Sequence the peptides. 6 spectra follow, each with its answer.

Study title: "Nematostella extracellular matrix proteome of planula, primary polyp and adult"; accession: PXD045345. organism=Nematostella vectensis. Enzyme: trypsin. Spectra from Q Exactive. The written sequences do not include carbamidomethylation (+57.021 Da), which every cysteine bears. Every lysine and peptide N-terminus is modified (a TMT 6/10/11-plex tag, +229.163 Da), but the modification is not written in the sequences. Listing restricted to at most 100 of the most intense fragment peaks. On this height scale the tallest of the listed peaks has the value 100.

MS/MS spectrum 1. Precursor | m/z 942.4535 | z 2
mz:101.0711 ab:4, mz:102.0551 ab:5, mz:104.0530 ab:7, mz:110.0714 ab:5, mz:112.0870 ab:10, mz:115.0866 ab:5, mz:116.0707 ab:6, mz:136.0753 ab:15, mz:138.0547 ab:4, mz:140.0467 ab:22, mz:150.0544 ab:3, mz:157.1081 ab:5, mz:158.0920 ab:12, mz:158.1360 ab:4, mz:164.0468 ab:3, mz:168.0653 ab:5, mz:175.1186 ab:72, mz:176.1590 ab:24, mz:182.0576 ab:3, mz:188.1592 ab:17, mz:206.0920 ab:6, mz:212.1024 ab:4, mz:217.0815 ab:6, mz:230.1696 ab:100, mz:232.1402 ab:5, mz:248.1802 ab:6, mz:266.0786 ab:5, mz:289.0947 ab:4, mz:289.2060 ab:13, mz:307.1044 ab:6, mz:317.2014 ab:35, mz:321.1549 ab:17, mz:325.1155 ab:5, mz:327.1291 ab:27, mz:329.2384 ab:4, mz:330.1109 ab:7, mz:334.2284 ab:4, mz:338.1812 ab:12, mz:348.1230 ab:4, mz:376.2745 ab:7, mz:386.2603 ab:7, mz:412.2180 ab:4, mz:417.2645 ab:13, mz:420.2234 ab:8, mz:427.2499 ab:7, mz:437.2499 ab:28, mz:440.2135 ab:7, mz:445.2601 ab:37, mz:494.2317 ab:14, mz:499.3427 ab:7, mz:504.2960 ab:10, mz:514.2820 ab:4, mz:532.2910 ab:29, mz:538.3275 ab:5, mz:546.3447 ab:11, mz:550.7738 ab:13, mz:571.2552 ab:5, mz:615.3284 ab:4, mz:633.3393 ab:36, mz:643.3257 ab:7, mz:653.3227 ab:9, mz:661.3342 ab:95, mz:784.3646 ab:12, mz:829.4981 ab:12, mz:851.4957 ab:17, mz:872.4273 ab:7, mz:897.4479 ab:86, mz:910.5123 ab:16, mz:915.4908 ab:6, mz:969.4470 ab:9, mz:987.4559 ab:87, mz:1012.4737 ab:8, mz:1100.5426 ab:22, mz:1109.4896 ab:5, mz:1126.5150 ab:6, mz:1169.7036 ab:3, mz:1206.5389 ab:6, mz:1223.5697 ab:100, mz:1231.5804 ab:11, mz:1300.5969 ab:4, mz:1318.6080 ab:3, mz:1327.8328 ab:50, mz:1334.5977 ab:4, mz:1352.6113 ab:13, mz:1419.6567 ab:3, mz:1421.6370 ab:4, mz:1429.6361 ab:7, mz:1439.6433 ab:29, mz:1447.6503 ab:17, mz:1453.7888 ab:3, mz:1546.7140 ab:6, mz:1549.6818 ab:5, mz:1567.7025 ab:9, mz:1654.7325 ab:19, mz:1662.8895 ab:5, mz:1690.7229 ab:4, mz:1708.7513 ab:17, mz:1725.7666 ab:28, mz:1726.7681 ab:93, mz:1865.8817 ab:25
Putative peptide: SQSEPNDIMSEVYR (prob. 0.99)
Bond coverage: 13 of 13
Organism: Nematostella vectensis
Stretches of unproven order: none
Peak assignments: [(1223.5697, "y10+"), (230.1696, "cleaved tag"), (661.3342, "b4+"), (987.4559, "b7+"), (897.4479, "y7+"), (175.1186, "y1+"), (445.2601, "b2+"), (633.3393, "a4+"), (317.2014, "b1+"), (532.2910, "b3+"), (1439.6433, "y12+"), (437.2499, "y3+"), (327.1291, "int PND"), (1100.5426, "b8+"), (321.1549, "y2-NH3+"), (1447.6503, "b11+"), (136.0753, "imm Y"), (1352.6113, "y11+"), (417.2645, "a2+"), (289.2060, "a1+"), (158.0920, "y1-NH3+"), (784.3646, "y6+"), (338.1812, "y2+"), (1231.5804, "b9+"), (112.0870, "imm R-NH3"), (504.2960, "a3+"), (653.3227, "y5+"), (1567.7025, "y13+"), (969.4470, "b7-H2O+"), (420.2234, "y3-NH3+"), (1012.4737, "y8+"), (643.3257, "b4-H2O+"), (104.0530, "imm M"), (872.4273, "b6+"), (427.2499, "b2-H2O+"), (330.1109, "int MSE-H2O"), (440.2135, "int PNDI"), (1429.6361, "b11-H2O+"), (1546.7140, "b12+"), (1206.5389, "y10-NH3+"), (217.0815, "int SE"), (1126.5150, "y9+"), (102.0551, "imm E"), (571.2552, "int PNDIM"), (1109.4896, "y9-NH3+"), (1549.6818, "y13-H2O+"), (157.1081, "y1-H2O+"), (348.1230, "int MSE"), (1334.5977, "y11-H2O+"), (101.0711, "imm Q"), (212.1024, "int PN"), (1421.6370, "y12-H2O+"), (514.2820, "b3-H2O+"), (1300.5969, "b10-H2O+"), (1419.6567, "a11+"), (1318.6080, "b10+")]

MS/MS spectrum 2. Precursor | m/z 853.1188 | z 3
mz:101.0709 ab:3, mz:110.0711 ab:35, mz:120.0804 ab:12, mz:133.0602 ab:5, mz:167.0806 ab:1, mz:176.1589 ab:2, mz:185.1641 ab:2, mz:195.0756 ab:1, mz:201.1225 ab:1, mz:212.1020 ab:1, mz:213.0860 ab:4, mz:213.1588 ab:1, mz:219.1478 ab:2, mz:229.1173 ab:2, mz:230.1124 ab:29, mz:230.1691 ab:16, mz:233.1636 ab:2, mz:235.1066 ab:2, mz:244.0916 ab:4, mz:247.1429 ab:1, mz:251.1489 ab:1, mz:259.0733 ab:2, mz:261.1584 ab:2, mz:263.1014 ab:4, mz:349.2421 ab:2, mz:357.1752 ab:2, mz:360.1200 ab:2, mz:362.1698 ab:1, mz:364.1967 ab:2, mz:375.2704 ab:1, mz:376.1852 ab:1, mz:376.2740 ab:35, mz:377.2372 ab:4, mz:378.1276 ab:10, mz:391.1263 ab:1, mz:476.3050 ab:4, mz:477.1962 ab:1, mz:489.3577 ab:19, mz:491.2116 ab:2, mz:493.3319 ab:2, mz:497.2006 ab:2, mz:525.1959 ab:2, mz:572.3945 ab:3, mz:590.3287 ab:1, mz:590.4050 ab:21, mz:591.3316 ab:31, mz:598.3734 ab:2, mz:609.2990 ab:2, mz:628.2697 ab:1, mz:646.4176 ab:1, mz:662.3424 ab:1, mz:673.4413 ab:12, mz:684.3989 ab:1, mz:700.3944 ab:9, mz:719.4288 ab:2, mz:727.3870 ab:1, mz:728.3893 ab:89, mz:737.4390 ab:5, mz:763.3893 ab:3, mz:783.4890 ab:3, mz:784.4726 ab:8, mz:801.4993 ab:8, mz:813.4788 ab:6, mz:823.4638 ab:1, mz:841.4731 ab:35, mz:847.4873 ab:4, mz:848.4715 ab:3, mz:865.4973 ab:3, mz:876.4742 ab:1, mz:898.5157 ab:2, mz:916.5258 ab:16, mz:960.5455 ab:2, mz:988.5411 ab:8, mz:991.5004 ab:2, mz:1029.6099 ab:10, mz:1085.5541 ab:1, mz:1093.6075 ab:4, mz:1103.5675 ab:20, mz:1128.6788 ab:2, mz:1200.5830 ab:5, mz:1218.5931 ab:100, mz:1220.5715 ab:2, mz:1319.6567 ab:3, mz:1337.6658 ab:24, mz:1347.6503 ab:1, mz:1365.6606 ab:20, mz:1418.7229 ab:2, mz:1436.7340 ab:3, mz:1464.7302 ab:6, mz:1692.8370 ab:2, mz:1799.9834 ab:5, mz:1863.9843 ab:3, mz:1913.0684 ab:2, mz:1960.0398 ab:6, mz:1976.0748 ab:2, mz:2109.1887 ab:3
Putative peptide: FVDHIFDDFVIDQM(+15.99)TLK (prob. 0.99)
Bond coverage: 15 of 16
Organism: Nematostella vectensis
Stretches of unproven order: I11-D12
Peak assignments: [(1218.5931, "b8+"), (728.3893, "b4+"), (110.0711, "imm H"), (841.4731, "b5+"), (376.2740, "y1+"), (591.3316, "b3+"), (1337.6658, "a9+"), (590.4050, "y3+"), (1365.6606, "b9+"), (1103.5675, "b7+"), (489.3577, "y2+"), (230.1691, "cleaved tag"), (916.5258, "y6-CH4SO+"), (673.4413, "y4-CH4SO+"), (120.0804, "imm F"), (1029.6099, "y7-CH4SO+"), (378.1276, "int FDD"), (700.3944, "a4+"), (988.5411, "b6+"), (801.4993, "y5-CH4SO+"), (813.4788, "a5+"), (1464.7302, "b10+"), (737.4390, "y4+"), (1200.5830, "b8-H2O+"), (377.2372, "b1+"), (263.1014, "int FD"), (847.4873, "y5-H2O+"), (244.0916, "int DQ"), (476.3050, "b2+"), (1093.6075, "y7+"), (1436.7340, "a10+"), (848.4715, "y5-NH3+"), (865.4973, "y5+"), (101.0709, "imm Q"), (572.3945, "y3-H2O+"), (491.2116, "int IFDD"), (719.4288, "y4-H2O+"), (229.1173, "int ID"), (960.5455, "a6+"), (1128.6788, "y8-CH4SO+"), (235.1066, "int FD-CO"), (357.1752, "int IDQ"), (233.1636, "int IF-CO"), (219.1478, "int FV-CO"), (261.1584, "int IF"), (525.1959, "int FDDF"), (349.2421, "a1+"), (1692.8370, "b12+"), (185.1641, "int VI-CO"), (823.4638, "b5-H2O+"), (247.1429, "int FV"), (1347.6503, "b9-H2O+"), (362.1698, "int DFV"), (391.1263, "int DQM(+15.99)"), (376.1852, "int IFD"), (213.1588, "int VI"), (1085.5541, "b7-H2O+"), (251.1489, "int HI"), (477.1962, "int DDFV"), (201.1225, "int ID-CO")]

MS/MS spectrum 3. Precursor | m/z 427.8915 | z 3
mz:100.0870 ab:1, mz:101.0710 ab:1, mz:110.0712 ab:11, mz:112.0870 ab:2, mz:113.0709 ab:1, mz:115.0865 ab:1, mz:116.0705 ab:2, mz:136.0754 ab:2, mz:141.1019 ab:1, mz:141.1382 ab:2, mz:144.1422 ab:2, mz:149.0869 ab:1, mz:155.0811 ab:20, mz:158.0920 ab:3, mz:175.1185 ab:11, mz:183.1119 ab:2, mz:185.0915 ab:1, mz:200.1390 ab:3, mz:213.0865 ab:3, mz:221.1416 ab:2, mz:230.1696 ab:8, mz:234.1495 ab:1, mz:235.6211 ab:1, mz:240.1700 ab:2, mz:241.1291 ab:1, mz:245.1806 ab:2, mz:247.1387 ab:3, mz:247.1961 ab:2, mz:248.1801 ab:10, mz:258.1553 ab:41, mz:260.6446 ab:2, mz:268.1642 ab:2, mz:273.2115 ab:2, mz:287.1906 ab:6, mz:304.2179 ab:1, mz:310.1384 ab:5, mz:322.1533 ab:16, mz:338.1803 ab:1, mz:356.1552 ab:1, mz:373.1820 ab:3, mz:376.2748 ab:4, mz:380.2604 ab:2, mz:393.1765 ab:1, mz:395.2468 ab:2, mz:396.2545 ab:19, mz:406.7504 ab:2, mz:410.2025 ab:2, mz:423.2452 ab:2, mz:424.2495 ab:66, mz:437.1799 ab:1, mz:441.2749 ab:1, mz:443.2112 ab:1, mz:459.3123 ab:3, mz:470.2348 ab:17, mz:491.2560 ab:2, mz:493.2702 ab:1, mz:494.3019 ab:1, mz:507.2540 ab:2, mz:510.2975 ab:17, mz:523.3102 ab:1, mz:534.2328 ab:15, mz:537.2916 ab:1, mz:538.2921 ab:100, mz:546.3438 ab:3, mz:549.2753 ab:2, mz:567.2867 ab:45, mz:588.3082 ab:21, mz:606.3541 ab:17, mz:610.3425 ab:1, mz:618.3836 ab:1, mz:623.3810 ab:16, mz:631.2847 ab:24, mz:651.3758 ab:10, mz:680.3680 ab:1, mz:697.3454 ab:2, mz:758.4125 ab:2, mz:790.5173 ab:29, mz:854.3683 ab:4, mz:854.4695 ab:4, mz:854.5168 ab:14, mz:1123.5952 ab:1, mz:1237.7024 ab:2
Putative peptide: GHNLPPDM(+15.99)R (prob. 0.99)
Bond coverage: 8 of 8
Organism: Nematostella vectensis
Stretches of unproven order: none
Peak assignments: [(538.2921, "b3+"), (424.2495, "b2+"), (567.2867, "y5-CH4SO+"), (258.1553, "y2-CH4SO+"), (631.2847, "y5+"), (396.2545, "a2+"), (470.2348, "y4-CH4SO+"), (510.2975, "a3+"), (322.1533, "y2+"), (623.3810, "a4+"), (534.2328, "y4+"), (110.0712, "imm H"), (175.1185, "y1+"), (651.3758, "b4+"), (230.1696, "cleaved tag"), (287.1906, "b1+"), (310.1384, "int PPD"), (373.1820, "y3-CH4SO+"), (158.0920, "y1-NH3+"), (213.0865, "int PD"), (112.0870, "imm R-NH3"), (423.2452, "b6++"), (260.6446, "b3-H2O++"), (437.1799, "y3+"), (680.3680, "y6-CH4SO+"), (185.0915, "int PD-CO")]

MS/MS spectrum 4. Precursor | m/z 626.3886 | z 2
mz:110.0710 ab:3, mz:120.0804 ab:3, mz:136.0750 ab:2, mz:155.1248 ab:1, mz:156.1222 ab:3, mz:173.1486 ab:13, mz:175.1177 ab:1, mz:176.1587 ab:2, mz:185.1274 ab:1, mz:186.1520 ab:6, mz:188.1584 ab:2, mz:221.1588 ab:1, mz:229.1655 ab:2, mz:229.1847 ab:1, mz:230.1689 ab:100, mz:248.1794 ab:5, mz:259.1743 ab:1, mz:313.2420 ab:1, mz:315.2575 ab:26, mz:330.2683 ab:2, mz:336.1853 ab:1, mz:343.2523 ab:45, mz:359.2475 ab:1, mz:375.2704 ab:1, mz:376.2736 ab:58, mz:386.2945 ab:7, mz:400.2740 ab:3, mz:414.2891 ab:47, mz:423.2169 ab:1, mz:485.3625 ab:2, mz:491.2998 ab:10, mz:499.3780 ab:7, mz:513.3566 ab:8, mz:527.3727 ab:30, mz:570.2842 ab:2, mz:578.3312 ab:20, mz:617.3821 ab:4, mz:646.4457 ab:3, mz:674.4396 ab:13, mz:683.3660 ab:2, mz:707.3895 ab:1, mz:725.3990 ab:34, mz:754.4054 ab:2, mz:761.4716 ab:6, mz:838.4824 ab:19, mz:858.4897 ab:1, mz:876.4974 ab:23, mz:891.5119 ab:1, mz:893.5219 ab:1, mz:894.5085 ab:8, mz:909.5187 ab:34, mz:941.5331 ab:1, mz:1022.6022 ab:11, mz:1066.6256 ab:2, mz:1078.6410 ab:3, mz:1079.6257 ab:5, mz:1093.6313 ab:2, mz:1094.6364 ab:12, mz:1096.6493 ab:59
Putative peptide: LAIFSDK (prob. 0.99)
Bond coverage: 6 of 6
Organism: Nematostella vectensis
Stretches of unproven order: none
Peak assignments: [(230.1689, "cleaved tag"), (376.2736, "y1+"), (414.2891, "b2+"), (343.2523, "b1+"), (909.5187, "y6+"), (725.3990, "y4+"), (527.3727, "b3+"), (315.2575, "a1+"), (876.4974, "b6+"), (578.3312, "y3+"), (838.4824, "y5+"), (674.4396, "b4+"), (491.2998, "y2+"), (386.2945, "a2+"), (499.3780, "a3+"), (761.4716, "b5+"), (617.3821, "precursor-H2O++"), (646.4457, "a4+"), (120.0804, "imm F"), (858.4897, "b6-H2O+"), (891.5119, "y6-H2O+"), (707.3895, "y4-H2O+"), (359.2475, "y1-NH3+"), (185.1274, "int AI")]

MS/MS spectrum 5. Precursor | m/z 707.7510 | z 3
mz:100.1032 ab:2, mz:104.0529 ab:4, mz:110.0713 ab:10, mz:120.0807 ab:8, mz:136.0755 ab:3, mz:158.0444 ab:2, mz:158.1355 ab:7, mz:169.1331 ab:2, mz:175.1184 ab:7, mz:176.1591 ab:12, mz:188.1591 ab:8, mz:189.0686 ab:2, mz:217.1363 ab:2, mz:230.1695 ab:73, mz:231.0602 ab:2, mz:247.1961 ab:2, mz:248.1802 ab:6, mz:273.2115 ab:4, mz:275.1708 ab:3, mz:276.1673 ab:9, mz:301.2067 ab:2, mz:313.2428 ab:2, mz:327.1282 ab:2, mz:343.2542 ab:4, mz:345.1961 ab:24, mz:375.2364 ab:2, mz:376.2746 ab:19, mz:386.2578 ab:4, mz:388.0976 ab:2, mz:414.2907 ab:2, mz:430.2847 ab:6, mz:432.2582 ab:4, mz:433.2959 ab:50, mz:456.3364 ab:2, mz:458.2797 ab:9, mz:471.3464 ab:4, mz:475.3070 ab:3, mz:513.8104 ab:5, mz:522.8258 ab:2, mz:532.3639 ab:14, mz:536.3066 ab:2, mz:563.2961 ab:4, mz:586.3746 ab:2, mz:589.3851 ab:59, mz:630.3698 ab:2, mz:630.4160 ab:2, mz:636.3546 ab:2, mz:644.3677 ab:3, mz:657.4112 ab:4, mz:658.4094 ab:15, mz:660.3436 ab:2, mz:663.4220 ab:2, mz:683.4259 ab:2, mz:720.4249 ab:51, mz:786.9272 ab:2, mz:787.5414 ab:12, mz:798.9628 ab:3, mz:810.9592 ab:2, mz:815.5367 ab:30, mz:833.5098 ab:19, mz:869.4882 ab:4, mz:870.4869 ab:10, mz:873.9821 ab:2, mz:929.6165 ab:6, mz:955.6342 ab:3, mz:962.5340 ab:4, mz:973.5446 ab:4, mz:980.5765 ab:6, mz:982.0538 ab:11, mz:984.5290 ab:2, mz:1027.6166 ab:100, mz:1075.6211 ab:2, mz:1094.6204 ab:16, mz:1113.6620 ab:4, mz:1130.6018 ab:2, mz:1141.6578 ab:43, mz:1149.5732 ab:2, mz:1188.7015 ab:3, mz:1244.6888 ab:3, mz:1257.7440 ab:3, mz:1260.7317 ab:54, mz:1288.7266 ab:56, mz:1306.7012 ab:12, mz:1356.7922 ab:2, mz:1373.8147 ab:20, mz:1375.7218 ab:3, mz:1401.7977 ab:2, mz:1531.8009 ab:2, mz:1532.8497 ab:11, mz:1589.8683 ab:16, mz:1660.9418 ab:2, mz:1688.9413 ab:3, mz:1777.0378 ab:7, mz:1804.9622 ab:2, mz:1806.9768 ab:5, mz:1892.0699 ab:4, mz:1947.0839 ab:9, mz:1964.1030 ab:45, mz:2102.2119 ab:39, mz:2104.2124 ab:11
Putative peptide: DIKPDNFLMGVGK (prob. 0.99)
Bond coverage: 11 of 12
Organism: Nematostella vectensis
Stretches of unproven order: P4-D5
Peak assignments: [(1027.6166, "b5+"), (230.1695, "cleaved tag"), (589.3851, "y4+"), (1288.7266, "b7+"), (1260.7317, "a7+"), (720.4249, "y5+"), (433.2959, "y2+"), (1141.6578, "b6+"), (815.5367, "b3+"), (345.1961, "b1+"), (1373.8147, "a8+"), (376.2746, "y1+"), (833.5098, "y6+"), (1589.8683, "b10+"), (1094.6204, "y8+"), (532.3639, "y3+"), (787.5414, "a3+"), (1306.7012, "y10+"), (1532.8497, "b9+"), (458.2797, "b2+"), (120.0807, "imm F"), (1777.0378, "y12+"), (430.2847, "a2+"), (980.5765, "y7+"), (1113.6620, "a6+"), (471.3464, "int IK"), (104.0529, "imm M"), (1688.9413, "b11+"), (1401.7977, "b8+"), (1660.9418, "a11+"), (683.4259, "int IKPD"), (327.1282, "int PDN"), (636.3546, "b7-NH3++"), (189.0686, "int MG"), (786.9272, "b10-NH3++")]

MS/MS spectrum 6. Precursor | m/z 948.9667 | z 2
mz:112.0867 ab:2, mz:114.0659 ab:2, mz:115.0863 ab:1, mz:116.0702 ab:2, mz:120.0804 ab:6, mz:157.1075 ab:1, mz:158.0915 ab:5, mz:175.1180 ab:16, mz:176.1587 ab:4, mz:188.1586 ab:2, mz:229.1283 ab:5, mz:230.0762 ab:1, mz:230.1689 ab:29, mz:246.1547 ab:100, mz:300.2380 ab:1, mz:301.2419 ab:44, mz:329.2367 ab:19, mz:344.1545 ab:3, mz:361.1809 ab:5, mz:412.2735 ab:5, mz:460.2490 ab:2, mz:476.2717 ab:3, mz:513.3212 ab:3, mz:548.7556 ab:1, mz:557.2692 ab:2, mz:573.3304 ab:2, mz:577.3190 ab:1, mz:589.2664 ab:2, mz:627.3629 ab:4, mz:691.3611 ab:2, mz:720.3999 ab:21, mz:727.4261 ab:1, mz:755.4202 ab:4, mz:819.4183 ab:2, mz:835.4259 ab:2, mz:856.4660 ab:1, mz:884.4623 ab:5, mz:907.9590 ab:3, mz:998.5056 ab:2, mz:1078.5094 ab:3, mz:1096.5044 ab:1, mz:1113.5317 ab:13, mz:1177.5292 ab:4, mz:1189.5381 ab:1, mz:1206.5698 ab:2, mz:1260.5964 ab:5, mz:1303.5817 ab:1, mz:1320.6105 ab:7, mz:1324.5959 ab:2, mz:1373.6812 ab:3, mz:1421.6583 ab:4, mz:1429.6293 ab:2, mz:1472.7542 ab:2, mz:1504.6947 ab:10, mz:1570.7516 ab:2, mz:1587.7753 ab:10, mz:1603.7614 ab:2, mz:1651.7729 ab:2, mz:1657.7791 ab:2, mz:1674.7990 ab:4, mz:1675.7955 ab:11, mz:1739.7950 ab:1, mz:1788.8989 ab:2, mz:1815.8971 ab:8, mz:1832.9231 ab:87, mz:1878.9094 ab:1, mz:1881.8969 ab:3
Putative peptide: VM(+15.99)TNQENDFLVDAR (prob. 0.99)
Bond coverage: 12 of 13
Organism: Nematostella vectensis
Stretches of unproven order: E6-N7
Peak assignments: [(246.1547, "y2+"), (301.2419, "a1+"), (230.1689, "cleaved tag"), (720.3999, "y6+"), (329.2367, "b1+"), (175.1180, "y1+"), (1113.5317, "b8-CH4SO+"), (1587.7753, "b12-CH4SO+"), (1504.6947, "y13-CH4SO+"), (1320.6105, "y11+"), (120.0804, "imm F"), (229.1283, "y2-NH3+"), (412.2735, "b2-CH4SO+"), (361.1809, "y3+"), (1260.5964, "b9-CH4SO+"), (158.0915, "y1-NH3+"), (884.4623, "b6-CH4SO+"), (1421.6583, "y12+"), (1177.5292, "b8+"), (755.4202, "b5-CH4SO+"), (627.3629, "b4-CH4SO+"), (1373.6812, "b10-CH4SO+"), (344.1545, "y3-NH3+"), (476.2717, "b2+"), (1078.5094, "y9+"), (513.3212, "b3-CH4SO+"), (691.3611, "b4+"), (819.4183, "b5+"), (1651.7729, "b12+"), (1206.5698, "y10+"), (573.3304, "y5+"), (998.5056, "b7-CH4SO+"), (112.0867, "imm R-NH3"), (835.4259, "y7+"), (1472.7542, "b11-CH4SO+"), (460.2490, "y4+"), (1324.5959, "b9+"), (1303.5817, "y11-NH3+"), (577.3190, "b3+"), (230.0762, "int ND"), (1189.5381, "y10-NH3+"), (157.1075, "y1-H2O+")]